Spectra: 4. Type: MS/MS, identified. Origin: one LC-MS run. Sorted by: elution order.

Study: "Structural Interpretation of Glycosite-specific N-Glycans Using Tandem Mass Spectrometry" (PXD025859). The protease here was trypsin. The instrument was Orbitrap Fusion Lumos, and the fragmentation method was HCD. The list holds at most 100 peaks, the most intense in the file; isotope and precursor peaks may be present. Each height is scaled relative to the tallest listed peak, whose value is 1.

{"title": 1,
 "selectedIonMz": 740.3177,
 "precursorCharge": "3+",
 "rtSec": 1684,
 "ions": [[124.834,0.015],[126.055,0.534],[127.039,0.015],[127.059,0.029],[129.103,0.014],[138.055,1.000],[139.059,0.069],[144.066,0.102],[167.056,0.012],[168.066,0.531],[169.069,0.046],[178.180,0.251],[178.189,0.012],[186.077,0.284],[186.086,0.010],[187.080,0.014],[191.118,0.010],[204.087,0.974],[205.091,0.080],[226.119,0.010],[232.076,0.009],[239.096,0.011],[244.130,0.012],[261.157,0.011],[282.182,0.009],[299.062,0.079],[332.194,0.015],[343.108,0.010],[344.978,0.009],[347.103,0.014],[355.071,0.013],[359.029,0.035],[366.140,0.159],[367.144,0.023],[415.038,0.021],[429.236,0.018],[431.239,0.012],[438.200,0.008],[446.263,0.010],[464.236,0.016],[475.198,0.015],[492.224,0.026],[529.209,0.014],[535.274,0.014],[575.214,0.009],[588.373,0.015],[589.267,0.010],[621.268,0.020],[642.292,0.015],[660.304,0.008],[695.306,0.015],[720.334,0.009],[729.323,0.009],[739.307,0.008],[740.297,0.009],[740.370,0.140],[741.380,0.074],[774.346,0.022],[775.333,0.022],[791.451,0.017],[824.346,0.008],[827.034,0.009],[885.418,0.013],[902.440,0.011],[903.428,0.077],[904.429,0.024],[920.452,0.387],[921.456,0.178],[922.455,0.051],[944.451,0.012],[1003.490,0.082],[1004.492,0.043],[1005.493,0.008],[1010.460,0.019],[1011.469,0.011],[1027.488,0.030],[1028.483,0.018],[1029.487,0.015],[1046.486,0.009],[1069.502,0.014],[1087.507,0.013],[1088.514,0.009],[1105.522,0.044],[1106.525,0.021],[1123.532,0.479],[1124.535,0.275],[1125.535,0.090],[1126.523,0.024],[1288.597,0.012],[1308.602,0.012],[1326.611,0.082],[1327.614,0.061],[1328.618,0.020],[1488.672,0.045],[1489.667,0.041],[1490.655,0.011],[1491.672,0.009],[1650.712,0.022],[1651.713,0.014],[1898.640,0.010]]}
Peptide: LSVEC[Carbamidomethyl]AN[Glycan:HexNAc4Hex3]K
Confidence: probable, 90%
Theoretical neutral mass: 2217.9193 Da
Marked peaks:
y2: 261.16
y3: 332.19
y4: 492.22
y5: 621.27
b4: 429.24
b5: 589.27
b7: 774.35
y1-H2O: 129.10
y2-NH3: 244.13
y4-NH3: 475.20
b6-H2O: 642.29
HexNAc fragment oxonium: 138.06
HexNAc fragment oxonium: 144.07
HexNAc-2H2O oxonium: 168.07
HexNAc-H2O oxonium: 186.08
HexNAc oxonium: 204.09
HexHexNAc oxonium: 366.14
Y0: 920.45
Y1: 1123.53
Y2: 1326.61
Y3: 1488.67
Y4: 1650.71
internal AN: 186.09
internal C[Carbamidomethyl]A: 232.08
HexNAc fragment oxonium 13C: 139.06
HexNAc-2H2O oxonium 13C: 169.07
HexNAc-H2O oxonium 13C: 187.08
HexNAc oxonium 13C: 205.09
HexHexNAc oxonium 13C: 367.14
Y0 13C: 921.46
Y0 13C2: 922.46
Y1 13C: 1124.54
Y1 13C2: 1125.54
Y2 13C: 1327.61
Y2 13C2: 1328.62
Y3 13C: 1489.67
Y4 13C: 1651.71

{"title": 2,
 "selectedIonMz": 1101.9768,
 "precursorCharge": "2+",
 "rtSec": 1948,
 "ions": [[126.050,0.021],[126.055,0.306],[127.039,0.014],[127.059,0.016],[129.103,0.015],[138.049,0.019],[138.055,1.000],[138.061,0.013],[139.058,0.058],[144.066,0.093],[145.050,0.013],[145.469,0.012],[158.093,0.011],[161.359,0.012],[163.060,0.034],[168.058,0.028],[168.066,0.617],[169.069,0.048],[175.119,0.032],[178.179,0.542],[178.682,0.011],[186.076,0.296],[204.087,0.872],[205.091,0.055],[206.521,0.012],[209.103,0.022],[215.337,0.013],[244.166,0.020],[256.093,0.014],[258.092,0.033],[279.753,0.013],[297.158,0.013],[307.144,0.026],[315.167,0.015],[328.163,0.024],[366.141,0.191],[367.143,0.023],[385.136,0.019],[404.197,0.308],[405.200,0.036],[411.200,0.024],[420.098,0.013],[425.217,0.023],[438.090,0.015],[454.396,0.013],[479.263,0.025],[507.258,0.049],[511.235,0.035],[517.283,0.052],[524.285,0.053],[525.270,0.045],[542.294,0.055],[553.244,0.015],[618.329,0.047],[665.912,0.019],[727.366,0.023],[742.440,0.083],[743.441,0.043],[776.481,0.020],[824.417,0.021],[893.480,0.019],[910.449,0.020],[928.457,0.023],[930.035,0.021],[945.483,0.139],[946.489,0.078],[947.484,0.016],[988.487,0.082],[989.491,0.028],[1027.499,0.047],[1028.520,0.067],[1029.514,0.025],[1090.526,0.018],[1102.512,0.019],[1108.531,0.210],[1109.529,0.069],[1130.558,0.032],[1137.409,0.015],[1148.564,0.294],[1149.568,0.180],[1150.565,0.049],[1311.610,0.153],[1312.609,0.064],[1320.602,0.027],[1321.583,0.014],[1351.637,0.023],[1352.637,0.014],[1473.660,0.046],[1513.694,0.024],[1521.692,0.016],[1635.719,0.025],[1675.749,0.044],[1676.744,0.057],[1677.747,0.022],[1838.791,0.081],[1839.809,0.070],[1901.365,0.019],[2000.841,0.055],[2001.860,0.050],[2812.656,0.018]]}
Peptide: GGN[Glycan:HexNAc3Hex4]VTLPC[Carbamidomethyl]K
Confidence: probable, 90%
Theoretical neutral mass: 2201.9244 Da
Marked peaks:
y2: 307.14
y3: 404.20
y4: 517.28
y5: 618.33
b4: 328.16
b6: 542.29
y1-H2O: 129.10
b5-H2O: 411.20
b6-H2O: 524.29
b6-NH3: 525.27
HexNAc fragment oxonium: 138.06
HexNAc fragment oxonium: 144.07
HexNAc-2H2O oxonium: 168.07
HexNAc-H2O oxonium: 186.08
HexNAc oxonium: 204.09
HexHexNAc oxonium: 366.14
Y0: 945.48
Y1: 1148.56
Y2: 1351.64
Y3: 1513.69
Y4: 1675.75
internal PC[Carbamidomethyl]: 258.09
internal NVT-H2O: 297.16
internal NVT: 315.17
HexNAc fragment oxonium 13C: 139.06
HexNAc-2H2O oxonium 13C: 169.07
HexNAc oxonium 13C: 205.09
HexHexNAc oxonium 13C: 367.14
y3 13C: 405.20
Y0 13C: 946.49
Y0 13C2: 947.48
Y1 13C: 1149.57
Y1 13C2: 1150.57
Y2 13C: 1352.64
Y4 13C: 1676.74
Y4 13C2: 1677.75

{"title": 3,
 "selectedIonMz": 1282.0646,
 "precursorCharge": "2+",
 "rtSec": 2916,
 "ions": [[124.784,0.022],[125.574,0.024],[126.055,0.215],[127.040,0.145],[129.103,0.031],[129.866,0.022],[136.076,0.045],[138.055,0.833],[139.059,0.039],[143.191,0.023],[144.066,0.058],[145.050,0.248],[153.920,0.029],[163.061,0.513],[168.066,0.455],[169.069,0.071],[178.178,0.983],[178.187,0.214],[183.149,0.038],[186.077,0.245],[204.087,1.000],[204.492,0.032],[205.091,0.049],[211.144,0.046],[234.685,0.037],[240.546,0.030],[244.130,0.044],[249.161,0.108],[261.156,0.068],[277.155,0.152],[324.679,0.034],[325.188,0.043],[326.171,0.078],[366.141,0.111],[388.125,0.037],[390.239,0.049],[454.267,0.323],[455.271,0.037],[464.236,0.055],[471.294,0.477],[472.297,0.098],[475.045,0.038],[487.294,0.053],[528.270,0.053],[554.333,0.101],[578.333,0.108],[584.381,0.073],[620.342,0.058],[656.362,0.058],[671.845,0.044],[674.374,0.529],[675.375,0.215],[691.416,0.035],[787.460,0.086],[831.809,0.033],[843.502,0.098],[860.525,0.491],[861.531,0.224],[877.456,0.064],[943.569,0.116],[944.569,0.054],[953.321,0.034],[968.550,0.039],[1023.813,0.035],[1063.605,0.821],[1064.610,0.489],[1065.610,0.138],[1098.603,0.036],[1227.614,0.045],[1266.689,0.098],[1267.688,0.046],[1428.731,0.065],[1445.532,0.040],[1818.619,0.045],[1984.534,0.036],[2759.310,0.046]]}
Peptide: IYIPLN[Glycan:HexNAc2Hex8]K
Confidence: probable, 90%
Theoretical neutral mass: 2562.0981 Da
Marked peaks:
y2: 261.16
y4: 471.29
y5: 584.38
b2: 277.16
b3: 390.24
b4: 487.29
y1-H2O: 129.10
y2-NH3: 244.13
y4-NH3: 454.27
a2: 249.16
HexNAc fragment oxonium: 138.06
HexNAc fragment oxonium: 144.07
HexNAc-2H2O oxonium: 168.07
HexNAc-H2O oxonium: 186.08
HexNAc oxonium: 204.09
HexHexNAc oxonium: 366.14
Y0: 860.53
Y1: 1063.61
Y2: 1266.69
Y3: 1428.73
internal IP-CO: 183.15
internal IP: 211.14
internal PLN: 325.19
imm Y: 136.08
HexNAc fragment oxonium 13C: 139.06
HexNAc-2H2O oxonium 13C: 169.07
HexNAc oxonium 13C: 205.09
y4-NH3 13C: 455.27
y4 13C: 472.30
Y0 13C: 861.53
Y1 13C: 1064.61
Y1 13C2: 1065.61
Y2 13C: 1267.69

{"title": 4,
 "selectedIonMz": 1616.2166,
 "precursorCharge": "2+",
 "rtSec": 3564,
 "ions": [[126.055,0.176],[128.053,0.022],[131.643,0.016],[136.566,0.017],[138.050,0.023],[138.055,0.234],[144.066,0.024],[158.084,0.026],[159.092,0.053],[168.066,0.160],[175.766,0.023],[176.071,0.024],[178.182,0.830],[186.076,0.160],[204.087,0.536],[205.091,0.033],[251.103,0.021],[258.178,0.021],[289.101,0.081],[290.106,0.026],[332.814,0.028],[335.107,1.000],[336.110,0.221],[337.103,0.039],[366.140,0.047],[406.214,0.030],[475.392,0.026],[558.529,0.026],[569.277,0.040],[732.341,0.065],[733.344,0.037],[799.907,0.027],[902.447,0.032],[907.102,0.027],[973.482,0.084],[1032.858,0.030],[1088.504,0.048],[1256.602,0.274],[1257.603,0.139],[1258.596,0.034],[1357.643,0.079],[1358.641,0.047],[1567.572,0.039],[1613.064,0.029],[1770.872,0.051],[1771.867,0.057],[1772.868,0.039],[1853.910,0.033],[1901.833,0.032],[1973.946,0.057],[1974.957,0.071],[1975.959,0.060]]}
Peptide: ISNVTPADAGIYYC[Carbamidomethyl]VK with an N-glycan of about 1461 Da, composition not settled
Confidence: probable, 90%
Marked peaks:
y3: 406.21
y4: 569.28
y5: 732.34
y7: 902.45
y8: 973.48
y9: 1088.50
y11: 1256.60
y12: 1357.64
HexNAc fragment oxonium: 138.06
HexNAc fragment oxonium: 144.07
HexNAc-2H2O oxonium: 168.07
HexNAc-H2O oxonium: 186.08
HexNAc oxonium: 204.09
HexHexNAc oxonium: 366.14
Y0: 1770.87
Y1: 1973.95
HexNAc oxonium 13C: 205.09
y5 13C: 733.34
y11 13C: 1257.60
y11 13C2: 1258.60
y12 13C: 1358.64
Y0 13C: 1771.87
Y0 13C2: 1772.87
Y1 13C: 1974.96
Y1 13C2: 1975.96